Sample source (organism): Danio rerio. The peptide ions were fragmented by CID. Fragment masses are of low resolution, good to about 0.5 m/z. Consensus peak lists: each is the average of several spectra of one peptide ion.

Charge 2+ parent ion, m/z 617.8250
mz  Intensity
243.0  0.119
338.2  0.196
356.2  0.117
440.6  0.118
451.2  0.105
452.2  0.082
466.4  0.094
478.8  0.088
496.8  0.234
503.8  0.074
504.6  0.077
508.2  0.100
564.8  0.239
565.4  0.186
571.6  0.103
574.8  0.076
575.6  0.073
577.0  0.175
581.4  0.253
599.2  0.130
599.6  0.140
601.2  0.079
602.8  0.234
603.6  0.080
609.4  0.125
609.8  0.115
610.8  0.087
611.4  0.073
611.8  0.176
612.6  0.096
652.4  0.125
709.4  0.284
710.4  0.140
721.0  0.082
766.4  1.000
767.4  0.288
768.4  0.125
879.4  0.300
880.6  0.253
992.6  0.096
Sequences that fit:
  ELLLGGADQYR | confident
Mods: none
Chemical formula: C54H87N15O18
Explained intensity: 57%
Backbone bonds with an ion: 7 of 10
Residues the ladder does not order: E1-L2, Q9-R11
Annotation: b2+ (243.0); y2+ or b3-H2O+ (338.2); b3+ (356.2); y8++ (440.6); b4-H2O+ (451.2); y3+ (466.4); y9++ (496.8); b5-H2O+ (508.2); b6-H2O+ (565.4); y4+ (581.4); y5+ (652.4); y6+ (709.4); y6+ isotope (710.4); y7+ (766.4); y7+ isotope (767.4); y8+ (879.4); y9+ (992.6)